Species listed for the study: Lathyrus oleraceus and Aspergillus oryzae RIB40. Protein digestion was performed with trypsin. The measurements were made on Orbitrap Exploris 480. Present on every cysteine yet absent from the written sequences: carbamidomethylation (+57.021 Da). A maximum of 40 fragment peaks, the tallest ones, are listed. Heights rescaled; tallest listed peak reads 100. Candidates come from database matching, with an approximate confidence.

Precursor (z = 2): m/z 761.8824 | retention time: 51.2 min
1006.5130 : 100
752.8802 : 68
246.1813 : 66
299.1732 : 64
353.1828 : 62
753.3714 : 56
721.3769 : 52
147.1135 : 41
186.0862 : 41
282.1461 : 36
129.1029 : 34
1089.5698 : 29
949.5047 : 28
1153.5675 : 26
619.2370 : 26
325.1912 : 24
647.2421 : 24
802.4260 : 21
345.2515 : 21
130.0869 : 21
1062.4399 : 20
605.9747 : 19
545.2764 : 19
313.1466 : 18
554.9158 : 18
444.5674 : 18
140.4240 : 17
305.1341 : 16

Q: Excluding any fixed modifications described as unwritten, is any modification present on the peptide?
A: Yes, list oxidation on M5.

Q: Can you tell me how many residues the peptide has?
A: Residue count: 15.

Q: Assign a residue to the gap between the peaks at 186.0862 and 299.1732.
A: The difference is 113.0870, which corresponds to leucine or isoleucine (L/I), residue mass 113.0841.

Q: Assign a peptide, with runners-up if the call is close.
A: {"QGIAM(ox)GFDDGAVVVK": 0.99}

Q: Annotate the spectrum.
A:
y1-H2O	129.10
y1-NH3	130.09
y1	147.11
b2	186.09
y2	246.18
b3-NH3	282.15
b3	299.17
y3	345.25
b4-NH3	353.18
prec-H2O²⁺	752.88
prec-NH3²⁺	753.37
y8	802.43
y9	949.50
y10	1006.51
b11-NH3	1062.44
y11-CH4SO	1089.57
y11	1153.57

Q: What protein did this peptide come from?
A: Coatomer subunit beta' (AO090011000577, Q2U058, Aspergillus oryzae), residues 283 to 297.

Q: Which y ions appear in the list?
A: y1, y2, y3, y8, y9, y10 and y11.